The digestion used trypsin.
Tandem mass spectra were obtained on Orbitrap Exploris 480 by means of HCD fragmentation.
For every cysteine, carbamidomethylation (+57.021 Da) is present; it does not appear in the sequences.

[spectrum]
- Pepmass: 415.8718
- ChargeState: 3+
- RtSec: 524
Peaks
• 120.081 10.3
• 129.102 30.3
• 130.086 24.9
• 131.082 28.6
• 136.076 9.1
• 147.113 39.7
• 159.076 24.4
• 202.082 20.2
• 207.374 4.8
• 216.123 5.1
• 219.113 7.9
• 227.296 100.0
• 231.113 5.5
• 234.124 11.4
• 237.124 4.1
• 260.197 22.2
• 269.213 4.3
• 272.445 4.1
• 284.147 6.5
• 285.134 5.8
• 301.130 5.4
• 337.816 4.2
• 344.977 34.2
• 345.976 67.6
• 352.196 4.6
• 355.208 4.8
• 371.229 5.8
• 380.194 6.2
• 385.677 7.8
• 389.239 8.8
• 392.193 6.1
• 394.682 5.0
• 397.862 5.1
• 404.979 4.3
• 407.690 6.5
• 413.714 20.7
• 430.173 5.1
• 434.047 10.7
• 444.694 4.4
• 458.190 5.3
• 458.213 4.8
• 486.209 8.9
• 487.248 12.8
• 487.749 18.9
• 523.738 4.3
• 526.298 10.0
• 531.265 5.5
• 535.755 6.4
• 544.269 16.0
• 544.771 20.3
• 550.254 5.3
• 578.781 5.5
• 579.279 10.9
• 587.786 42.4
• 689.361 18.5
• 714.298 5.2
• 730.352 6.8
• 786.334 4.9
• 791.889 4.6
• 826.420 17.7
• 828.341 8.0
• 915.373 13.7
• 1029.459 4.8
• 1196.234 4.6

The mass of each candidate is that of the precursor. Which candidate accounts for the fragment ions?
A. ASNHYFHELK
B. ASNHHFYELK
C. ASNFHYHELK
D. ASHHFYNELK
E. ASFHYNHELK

ASNFHYHELK, candidate C.

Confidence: 0.99
Ion assignments: 147.113 [y1 +K], 260.197 [y2 +L], 389.239 [y3 +E], 526.298 [y4 +H], 689.361 [y5 +Y], 826.420 [y6 +H], 413.714 [y6++], 487.248 [y7++ +F], 544.269 [y8++ +N], 587.786 [y9++ +S], 392.193 [y9+++], 159.076 [b2 +AS], 550.254 [b9++], 129.102 [y1-H2O], 130.086 [y1-NH3], 371.229 [y3-H2O], 535.755 [y8-NH3++], 578.781 [y9-H2O++], 131.082 [a2], 380.194 [int HEL], 430.173 [int YHE], 486.209 [int SNFH], 120.081 [immonium F], 136.076 [immonium Y], 544.771 [y8++ M+1]